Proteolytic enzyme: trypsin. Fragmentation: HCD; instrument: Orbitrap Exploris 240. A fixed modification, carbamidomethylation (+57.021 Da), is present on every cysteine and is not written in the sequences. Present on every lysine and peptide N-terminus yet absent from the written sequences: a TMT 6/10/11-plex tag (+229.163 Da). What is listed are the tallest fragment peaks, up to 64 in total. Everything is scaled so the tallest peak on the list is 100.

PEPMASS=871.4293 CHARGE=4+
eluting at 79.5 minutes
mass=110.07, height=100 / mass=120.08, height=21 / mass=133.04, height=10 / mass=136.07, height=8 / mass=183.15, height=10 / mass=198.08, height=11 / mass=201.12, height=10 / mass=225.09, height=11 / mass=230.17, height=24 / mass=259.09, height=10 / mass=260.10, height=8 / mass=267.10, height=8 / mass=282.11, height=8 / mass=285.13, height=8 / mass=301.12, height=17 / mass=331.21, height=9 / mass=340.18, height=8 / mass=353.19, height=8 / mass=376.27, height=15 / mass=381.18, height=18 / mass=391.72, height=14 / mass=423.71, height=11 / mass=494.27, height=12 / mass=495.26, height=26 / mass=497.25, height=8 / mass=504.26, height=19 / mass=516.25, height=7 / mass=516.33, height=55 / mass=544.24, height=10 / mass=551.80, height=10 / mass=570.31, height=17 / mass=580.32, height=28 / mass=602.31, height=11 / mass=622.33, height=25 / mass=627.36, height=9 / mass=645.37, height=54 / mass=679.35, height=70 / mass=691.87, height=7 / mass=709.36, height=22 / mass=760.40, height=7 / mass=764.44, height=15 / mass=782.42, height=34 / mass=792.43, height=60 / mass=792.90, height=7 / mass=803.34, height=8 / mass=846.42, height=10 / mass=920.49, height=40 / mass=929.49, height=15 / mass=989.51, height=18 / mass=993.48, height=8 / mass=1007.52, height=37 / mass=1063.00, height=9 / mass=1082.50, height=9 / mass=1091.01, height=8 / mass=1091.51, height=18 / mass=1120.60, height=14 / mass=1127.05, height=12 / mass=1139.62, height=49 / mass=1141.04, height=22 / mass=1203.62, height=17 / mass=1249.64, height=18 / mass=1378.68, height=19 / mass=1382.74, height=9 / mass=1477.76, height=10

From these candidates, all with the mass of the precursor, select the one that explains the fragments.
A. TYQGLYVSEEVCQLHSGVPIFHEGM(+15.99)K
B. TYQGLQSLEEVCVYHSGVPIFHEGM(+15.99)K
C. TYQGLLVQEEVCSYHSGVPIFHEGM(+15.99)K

Candidate B: TYQGLQSLEEVCVYHSGVPIFHEGM(+15.99)K.

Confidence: 99%
Annotated peaks:
m/z 376.27: y1 +K
m/z 580.32: y3 +GM(+15.99)
m/z 709.36: y4 +E
m/z 846.42: y5 +H
m/z 423.71: y5++
m/z 993.48: y6 +F
m/z 497.25: y6++
m/z 1203.62: y8 +PI
m/z 602.31: y8++
m/z 331.21: b1 +T
m/z 494.27: b2 +Y
m/z 622.33: b3 +Q
m/z 679.35: b4 +G
m/z 792.43: b5 +L
m/z 920.49: b6 +Q
m/z 1007.52: b7 +S
m/z 1120.60: b8 +L
m/z 1249.64: b9 +E
m/z 1378.68: b10 +E
m/z 1477.76: b11 +V
m/z 1091.01: b17++
m/z 516.33: y3-CH4SO
m/z 645.37: y4-CH4SO
m/z 782.42: y5-CH4SO
m/z 391.72: y5-CH4SO++
m/z 929.49: y6-CH4SO
m/z 1139.62: y8-CH4SO
m/z 570.31: y8-CH4SO++
m/z 1382.74: y11-CH4SO
m/z 989.51: b7-H2O
m/z 1082.50: b17-NH3++
m/z 764.44: a5
m/z 201.12: int SL
m/z 225.09: int HS
m/z 259.09: int EE
m/z 260.10: int VC
m/z 267.10: int HE
m/z 282.11: int HSG
m/z 285.13: int FH
m/z 301.12: int YH
m/z 381.18: int HSGV
m/z 110.07: imm(H)
m/z 120.08: imm(F)
m/z 133.04: imm(C(cam))
m/z 136.07: imm(Y)
m/z 230.17: cleaved tag
m/z 1091.51: b17++ M+1